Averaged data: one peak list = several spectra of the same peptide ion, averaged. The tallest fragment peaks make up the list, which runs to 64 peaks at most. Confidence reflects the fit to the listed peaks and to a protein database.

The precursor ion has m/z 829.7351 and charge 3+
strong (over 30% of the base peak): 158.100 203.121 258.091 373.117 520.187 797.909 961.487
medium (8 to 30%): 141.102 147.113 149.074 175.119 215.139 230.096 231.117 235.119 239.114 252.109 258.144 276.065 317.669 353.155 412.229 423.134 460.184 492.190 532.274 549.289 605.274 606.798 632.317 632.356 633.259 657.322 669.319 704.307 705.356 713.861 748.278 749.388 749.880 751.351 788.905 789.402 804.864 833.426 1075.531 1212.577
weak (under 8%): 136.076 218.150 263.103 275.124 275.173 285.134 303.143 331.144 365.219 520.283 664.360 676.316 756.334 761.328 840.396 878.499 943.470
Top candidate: MVP[Oxidation]CDFIAPAITHNPLSDHHQK
Probability: 65%
Also possible: M[Oxidation]VPCDFIAPAITHNPLSDHHQK (prob. 35%)
Species: Escherichia coli
Peak assignments for the leading candidate:
m/z 203.121: a2+
m/z 961.487: y8+
m/z 797.909: y14++
m/z 231.117: b2+
m/z 549.289: y4+
m/z 833.426: y15++
m/z 751.351: y6+
m/z 1075.531: y9+
m/z 412.229: y3+
m/z 657.322: y11++
m/z 239.114: TH internal
m/z 789.402: y14-NH3++
m/z 749.388: y13++
m/z 258.144: y2-NH3+
m/z 606.798: y10++
m/z 705.356: y12-NH3++
m/z 713.861: y12++
m/z 788.905: y14-H2O++
m/z 252.109: HN internal
m/z 147.113: y1+
m/z 749.880: y13++ 13C
m/z 353.155: THN internal
m/z 215.139: IT internal
m/z 1212.577: y10+
m/z 275.173: y2+
m/z 520.283: PAITH internal
m/z 263.103: DF internal
m/z 275.124: HH internal
m/z 943.470: y8-H2O+

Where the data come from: The sample comes from Escherichia coli. Peptides were fragmented with HCD.